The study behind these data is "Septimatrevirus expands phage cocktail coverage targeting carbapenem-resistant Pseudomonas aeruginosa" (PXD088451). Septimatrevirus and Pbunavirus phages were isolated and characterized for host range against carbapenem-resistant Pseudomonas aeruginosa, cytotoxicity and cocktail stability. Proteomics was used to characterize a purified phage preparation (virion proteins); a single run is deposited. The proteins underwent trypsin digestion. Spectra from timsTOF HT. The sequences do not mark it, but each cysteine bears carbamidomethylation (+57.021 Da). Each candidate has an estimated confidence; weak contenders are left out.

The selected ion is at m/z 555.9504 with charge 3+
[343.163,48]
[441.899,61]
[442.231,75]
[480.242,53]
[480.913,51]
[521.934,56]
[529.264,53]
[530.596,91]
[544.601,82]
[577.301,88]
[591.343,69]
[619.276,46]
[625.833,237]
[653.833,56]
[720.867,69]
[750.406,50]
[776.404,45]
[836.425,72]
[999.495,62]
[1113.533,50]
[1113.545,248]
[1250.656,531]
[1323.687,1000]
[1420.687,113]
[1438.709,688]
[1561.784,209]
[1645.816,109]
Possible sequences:
1. NLDPINYSGTHHIGK	almost certain, 99%
Modifications: none
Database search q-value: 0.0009
Neutral mass: 1664.829 Da
Order not fixed by the main ion series: P4-I5, Y7-T10, H11-K15
Ion assignments: y5 at 591.343, y9 at 999.495, y10 at 1113.545, y12 at 1323.687, y12 3+ at 441.899, y13 at 1438.709, y13 3+ at 480.242, y14 2+ at 776.404, b3 at 343.163, y12-NH3 2+ at 653.833, y13-H2O at 1420.687, y12 3+ iso1 at 442.231